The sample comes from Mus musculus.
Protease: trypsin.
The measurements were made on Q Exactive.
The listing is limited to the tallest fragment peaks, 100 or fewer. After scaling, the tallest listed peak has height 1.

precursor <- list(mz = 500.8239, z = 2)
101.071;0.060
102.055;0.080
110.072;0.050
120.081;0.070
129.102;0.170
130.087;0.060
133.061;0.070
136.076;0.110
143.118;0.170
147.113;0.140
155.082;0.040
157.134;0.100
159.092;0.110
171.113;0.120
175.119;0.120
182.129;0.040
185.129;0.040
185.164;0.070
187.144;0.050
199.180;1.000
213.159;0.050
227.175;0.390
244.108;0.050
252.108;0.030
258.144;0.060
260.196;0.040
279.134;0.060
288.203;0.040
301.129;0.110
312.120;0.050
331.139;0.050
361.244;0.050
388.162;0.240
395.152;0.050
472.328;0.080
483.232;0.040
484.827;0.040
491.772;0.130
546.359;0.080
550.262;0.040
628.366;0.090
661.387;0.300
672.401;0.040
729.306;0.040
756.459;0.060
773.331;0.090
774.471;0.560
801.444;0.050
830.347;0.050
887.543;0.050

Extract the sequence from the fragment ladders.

With a charge of 2+, the precursor at m/z 500.8239 amounts to 999.633 Da as a neutral molecule.

y series | from C-terminus | start H2O + H+ (19.018):
y1 147.113: +128.095 = K
y2 260.196: +113.083 = L/I
y3 361.244: +101.048 = T
y5 546.359: +185.115 = a gap consistent with G + K
y6 661.387: +115.028 = perhaps D
y7 774.471: +113.084 = L/I
Last y -> MH+ (whole peptide): 226.17 = perhaps L/I + L/I

These steps get as far as <226.17>L<115.028><185.115>TLK, leaving the gaps open. Each L may be isoleucine.

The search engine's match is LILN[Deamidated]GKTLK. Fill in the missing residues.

226.17: LI, 226.168 by calculation
115.028: N[Deamidated], 115.027 by calculation
185.115: GK, 185.116 by calculation
Whole peptide: calculated 999.633 Da, measured 999.633.

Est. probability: 98%
Peak annotations:
mz,ion
147.11,y1
260.20,y2
361.24,y3
546.36,y5
661.39,y6
774.47,y7
227.18,b2
129.10,y1-H2O
130.09,y1-NH3
756.46,y7-H2O
199.18,a2